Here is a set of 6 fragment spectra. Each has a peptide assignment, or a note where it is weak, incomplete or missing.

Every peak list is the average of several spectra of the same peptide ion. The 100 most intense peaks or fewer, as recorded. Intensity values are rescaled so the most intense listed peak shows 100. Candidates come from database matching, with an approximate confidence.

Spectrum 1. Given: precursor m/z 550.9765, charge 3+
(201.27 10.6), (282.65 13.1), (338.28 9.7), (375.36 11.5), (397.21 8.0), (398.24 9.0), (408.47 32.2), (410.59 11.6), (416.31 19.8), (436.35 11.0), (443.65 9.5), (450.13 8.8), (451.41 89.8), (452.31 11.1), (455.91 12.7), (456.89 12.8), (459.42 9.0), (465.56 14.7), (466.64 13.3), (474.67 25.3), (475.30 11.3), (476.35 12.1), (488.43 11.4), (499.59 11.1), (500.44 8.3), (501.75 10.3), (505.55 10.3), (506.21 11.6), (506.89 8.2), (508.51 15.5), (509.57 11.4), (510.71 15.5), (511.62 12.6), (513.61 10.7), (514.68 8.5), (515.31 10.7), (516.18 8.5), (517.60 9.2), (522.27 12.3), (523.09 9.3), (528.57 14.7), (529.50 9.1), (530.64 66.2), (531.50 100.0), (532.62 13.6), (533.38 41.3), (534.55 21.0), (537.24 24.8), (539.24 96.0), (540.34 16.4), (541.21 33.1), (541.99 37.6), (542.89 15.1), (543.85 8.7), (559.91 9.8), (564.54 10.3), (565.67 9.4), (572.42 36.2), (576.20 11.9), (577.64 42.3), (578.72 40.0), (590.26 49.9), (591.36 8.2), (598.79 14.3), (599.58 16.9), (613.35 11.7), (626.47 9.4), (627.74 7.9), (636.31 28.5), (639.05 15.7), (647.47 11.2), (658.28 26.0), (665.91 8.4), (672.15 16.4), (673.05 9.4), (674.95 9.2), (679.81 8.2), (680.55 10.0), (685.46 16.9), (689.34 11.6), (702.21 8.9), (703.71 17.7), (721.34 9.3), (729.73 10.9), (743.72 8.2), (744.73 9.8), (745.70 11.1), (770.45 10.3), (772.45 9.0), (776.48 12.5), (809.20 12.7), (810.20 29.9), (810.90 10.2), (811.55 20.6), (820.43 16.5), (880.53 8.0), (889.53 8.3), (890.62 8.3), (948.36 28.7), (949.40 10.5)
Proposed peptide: [iTRAQ8plex]-MLN[Deamidated]GVQLGGTTVR
Confidence: very strong, 99%
Stretches of unproven order: L2-G4, V12-R13
Fragment annotation:
375.36  y(3)
416.31  y(8)^2+
436.35  b(1)
476.35  y(4)
531.50  b(7)^2+
533.38  y(5)
559.91  b(8)^2+
590.26  y(6)
591.36  y(6) isotope
636.31  a(3)
639.05  b(10)^2+
689.34  b(11)^2+
721.34  b(4)
820.43  b(5)
948.36  b(6)
949.40  b(6) isotope

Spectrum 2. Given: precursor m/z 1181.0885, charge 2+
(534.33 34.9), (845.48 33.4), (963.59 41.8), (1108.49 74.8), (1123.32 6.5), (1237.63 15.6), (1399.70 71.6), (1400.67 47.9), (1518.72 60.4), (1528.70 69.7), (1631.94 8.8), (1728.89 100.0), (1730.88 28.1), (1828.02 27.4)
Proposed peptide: [iTRAQ8plex]-TQVTVEYYN[Deamidated]DNGAMVPVR
Confidence: moderate, 65%
Other candidates: [iTRAQ8plex]-TQVTVEYYNDN[Deamidated]GAMVPVR - very weak, 25%
The site of the modification is ambiguous.
Fragment annotation under the best match:
534.33  b(2)
1399.70  y(12)
1400.67  y(12) isotope
1518.72  b(10)
1528.70  y(13)
1728.89  y(15)
1828.02  y(16)

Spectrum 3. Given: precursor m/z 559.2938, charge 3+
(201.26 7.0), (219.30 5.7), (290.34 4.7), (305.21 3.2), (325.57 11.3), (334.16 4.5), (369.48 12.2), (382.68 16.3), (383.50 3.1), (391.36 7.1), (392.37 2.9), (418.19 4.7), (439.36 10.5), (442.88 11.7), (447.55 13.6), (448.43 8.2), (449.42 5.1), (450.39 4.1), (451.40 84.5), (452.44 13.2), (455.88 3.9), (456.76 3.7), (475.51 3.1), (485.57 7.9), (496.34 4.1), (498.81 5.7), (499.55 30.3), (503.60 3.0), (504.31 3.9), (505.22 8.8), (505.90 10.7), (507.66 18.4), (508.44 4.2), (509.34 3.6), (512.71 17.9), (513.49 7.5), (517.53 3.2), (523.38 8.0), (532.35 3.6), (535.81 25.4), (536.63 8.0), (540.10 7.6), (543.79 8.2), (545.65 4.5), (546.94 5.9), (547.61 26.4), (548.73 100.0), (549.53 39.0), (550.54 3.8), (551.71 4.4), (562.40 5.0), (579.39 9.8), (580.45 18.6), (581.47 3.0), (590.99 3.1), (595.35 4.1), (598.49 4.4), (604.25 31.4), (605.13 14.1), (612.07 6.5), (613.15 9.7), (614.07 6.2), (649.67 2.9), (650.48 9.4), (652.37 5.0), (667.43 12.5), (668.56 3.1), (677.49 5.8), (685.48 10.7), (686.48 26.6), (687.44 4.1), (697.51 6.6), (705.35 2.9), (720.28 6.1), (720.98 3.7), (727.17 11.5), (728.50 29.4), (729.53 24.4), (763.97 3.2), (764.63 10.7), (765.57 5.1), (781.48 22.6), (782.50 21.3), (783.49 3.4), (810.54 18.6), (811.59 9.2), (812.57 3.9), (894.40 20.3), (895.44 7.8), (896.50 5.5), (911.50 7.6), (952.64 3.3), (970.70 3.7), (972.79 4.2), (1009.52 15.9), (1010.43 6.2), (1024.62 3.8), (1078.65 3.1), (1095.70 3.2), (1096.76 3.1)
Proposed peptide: [iTRAQ8plex]-SMEELDSEK[iTRAQ8plex]
Confidence: very strong, 99%
Stretches of unproven order: S1-M2
Fragment annotation:
451.40  y(1)
452.44  y(1) isotope
512.71  y(6)^2+
523.38  b(2)
548.73  b(7)^2+
562.40  y(2)-H2O
580.45  y(2)
581.47  y(2) isotope
604.25  b(8)-H2O^2+
650.48  y(3)-NH3
652.37  b(3)
667.43  y(3)
668.56  y(3) isotope
781.48  b(4)
894.40  b(5)
895.44  b(5) isotope
1009.52  b(6)
1010.43  b(6) isotope
1024.62  y(6)

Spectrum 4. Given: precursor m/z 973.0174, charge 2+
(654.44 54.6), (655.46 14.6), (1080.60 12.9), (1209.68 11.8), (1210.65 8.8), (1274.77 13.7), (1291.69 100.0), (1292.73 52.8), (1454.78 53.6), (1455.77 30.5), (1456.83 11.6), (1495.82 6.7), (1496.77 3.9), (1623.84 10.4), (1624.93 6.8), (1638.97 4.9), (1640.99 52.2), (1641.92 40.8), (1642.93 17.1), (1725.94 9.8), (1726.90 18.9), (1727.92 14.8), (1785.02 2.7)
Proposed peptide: [iTRAQ8plex]-WYPSIEEGNNK[iTRAQ8plex]
Confidence: strong, 90%
Stretches of unproven order: P3-E6, G8-K11
Fragment annotation:
654.44  b(2)
655.46  b(2) isotope
1080.60  b(6)
1209.68  b(7)
1210.65  b(7) isotope
1274.77  y(9)-NH3
1291.69  y(9)
1292.73  y(9) isotope
1454.78  y(10)
1455.77  y(10) isotope

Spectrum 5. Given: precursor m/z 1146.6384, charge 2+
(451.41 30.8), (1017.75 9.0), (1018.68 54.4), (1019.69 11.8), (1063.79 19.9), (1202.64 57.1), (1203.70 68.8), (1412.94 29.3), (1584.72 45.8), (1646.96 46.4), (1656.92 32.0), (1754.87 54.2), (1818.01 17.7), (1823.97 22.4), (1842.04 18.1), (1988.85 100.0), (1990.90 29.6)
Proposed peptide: [iTRAQ8plex]-GLGDTDQVLAYFAVSK[iTRAQ8plex]
Confidence: strong, 90%
Stretches of unproven order: G1-L2, G3-V8, Y11-F12, A13-V14
Fragment annotation:
451.41  y(1)
1018.68  y(6)
1019.69  y(6) isotope
1202.64  y(8)
1203.70  b(9)
1412.94  y(10)-NH3
1584.72  b(12)
1754.87  b(14)
1818.01  y(14)
1823.97  b(15)-H2O
1842.04  b(15)

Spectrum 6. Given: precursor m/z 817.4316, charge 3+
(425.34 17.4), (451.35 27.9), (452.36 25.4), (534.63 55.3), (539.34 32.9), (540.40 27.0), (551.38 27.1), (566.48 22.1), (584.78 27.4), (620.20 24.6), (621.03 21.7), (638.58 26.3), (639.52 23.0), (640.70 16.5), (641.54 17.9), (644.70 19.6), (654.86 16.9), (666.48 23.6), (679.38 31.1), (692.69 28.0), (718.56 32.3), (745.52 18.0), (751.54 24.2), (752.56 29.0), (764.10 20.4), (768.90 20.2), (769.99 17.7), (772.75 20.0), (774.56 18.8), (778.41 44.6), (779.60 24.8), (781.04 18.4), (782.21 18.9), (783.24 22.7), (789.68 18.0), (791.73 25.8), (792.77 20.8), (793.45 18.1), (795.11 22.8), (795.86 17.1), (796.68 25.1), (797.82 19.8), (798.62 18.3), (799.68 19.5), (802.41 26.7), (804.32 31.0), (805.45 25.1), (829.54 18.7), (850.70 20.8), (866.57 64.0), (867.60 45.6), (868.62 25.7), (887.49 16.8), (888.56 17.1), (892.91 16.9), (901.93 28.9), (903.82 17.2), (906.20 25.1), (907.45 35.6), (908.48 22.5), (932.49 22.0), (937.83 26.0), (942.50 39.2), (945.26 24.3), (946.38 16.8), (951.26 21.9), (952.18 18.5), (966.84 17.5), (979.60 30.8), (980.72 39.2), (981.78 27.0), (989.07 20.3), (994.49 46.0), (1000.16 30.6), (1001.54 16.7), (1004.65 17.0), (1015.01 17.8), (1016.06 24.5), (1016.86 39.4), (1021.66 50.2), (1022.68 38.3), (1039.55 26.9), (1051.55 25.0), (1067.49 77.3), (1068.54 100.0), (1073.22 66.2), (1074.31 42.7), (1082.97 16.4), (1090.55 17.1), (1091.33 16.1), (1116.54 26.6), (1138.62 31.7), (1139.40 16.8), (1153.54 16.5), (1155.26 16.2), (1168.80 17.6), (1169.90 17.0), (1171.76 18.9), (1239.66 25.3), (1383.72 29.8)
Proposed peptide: [iTRAQ8plex]-FVQVEGGFAC[Carbamidomethyl]ALDLVN[Deamidated]HIR
Confidence: very strong, 99%
Stretches of unproven order: L12-D13, L14-N16, H17-I18
Fragment annotation:
425.34  y(3)
551.38  b(2)
679.38  b(3)
752.56  y(6)
772.75  y(14)^2+
778.41  b(4)
779.60  b(4) isotope
907.45  b(5)
908.48  b(5) isotope
980.72  y(8)
981.78  y(8) isotope
1000.16  y(18)^2+
1004.65  b(7)-NH3 or b(16)-H2O^2+
1021.66  b(7)
1022.68  b(7) isotope
1051.55  y(9)
1138.62  b(18)^2+
1168.80  b(8)
1239.66  b(9)

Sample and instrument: Species: Arabidopsis thaliana. Ions fragmented via CID. Fragment m/z values are accurate only to about 0.5.